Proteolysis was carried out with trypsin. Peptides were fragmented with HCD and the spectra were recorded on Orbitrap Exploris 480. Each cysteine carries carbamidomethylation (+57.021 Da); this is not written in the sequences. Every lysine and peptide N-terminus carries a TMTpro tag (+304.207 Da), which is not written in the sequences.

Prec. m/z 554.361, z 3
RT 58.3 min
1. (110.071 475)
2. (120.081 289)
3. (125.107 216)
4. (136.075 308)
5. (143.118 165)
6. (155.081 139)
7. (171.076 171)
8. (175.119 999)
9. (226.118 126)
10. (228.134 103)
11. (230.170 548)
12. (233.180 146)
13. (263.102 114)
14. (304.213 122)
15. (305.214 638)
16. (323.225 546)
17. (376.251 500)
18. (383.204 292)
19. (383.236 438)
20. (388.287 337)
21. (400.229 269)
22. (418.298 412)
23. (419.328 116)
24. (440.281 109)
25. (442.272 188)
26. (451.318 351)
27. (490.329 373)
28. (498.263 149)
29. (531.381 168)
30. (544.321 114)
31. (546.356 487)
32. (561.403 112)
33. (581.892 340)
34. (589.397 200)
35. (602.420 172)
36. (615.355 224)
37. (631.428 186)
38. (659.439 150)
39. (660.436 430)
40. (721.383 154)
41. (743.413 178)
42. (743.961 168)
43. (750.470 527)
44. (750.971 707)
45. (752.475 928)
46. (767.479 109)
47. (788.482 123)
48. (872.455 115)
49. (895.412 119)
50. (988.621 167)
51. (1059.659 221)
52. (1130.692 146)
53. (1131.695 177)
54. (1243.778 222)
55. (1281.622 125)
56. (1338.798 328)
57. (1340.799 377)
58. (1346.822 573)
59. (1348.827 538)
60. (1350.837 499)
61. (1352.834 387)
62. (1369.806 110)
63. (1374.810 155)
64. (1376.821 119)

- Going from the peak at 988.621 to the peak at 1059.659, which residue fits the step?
  Delta = 71.038; match: alanine (A) (residue mass 71.037).

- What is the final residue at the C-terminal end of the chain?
  R, arginine.

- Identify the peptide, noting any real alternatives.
  - LLAAGKVPQR, 99%

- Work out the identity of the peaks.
  175.119 y1
305.214 cleaved tag
383.204 y3-NH3
400.229 y3
418.298 b1
531.381 b2
581.892 b6++
602.420 b3
631.428 b7++
988.621 y6
1059.659 y7
1130.692 y8
1131.695 y8 M+1
1243.778 y9

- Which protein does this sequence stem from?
  Plectin (PLEC, Q15149), residues 562 to 571.

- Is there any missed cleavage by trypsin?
  The enzyme failed to cut after K6, giving a count of 1.

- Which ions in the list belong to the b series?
  b1, b2, b3, b6 and b7.